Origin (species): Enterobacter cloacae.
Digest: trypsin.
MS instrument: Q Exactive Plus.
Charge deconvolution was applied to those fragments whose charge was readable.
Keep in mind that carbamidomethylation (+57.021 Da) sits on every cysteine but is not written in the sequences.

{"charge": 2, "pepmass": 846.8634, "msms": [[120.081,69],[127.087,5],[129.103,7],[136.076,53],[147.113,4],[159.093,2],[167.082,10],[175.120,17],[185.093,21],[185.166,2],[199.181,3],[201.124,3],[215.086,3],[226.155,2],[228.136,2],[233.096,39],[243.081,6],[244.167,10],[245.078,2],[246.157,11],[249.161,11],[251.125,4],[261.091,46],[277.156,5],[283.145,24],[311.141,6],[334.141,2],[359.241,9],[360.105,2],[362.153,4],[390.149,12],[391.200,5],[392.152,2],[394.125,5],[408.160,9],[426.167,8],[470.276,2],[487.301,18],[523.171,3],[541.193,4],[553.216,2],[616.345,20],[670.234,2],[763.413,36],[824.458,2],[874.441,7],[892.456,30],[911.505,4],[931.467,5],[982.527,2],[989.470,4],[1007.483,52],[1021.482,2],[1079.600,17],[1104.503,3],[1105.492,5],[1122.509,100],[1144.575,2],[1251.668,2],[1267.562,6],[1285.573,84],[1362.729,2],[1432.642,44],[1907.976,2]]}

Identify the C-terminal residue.
That is arginine (R).

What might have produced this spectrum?
EMFYDDEFEQLAR [99%]

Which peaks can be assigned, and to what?
120.081 immonium F; 136.076 immonium Y; 175.120 y1+; 233.096 a2+; 243.081 b2-H2O+; 245.078 DE internal; 246.157 y2+; 261.091 b2+; 283.145 FY-CO internal; 311.141 FY internal; 359.241 y3+; 360.105 DDE internal; 390.149 b3-H2O+; 394.125 YDD internal; 408.160 b3+; 426.167 FYD internal; 470.276 y4-NH3+; 487.301 y4+; 523.171 YDDE internal; 541.193 FYDD internal; 553.216 b4-H2O+; 616.345 y5+; 763.413 y6+; 874.441 y7-H2O+; 892.456 y7+; 989.470 y8-H2O+; 1007.483 y8+; 1104.503 y9-H2O+; 1105.492 y9-NH3+; 1122.509 y9+; 1267.562 y10-H2O+; 1285.573 y10+; 1432.642 y11+

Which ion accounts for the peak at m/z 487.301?
What appears at m/z 487.301 is y4+, namely the last 4 residues (QLAR), charge 1+.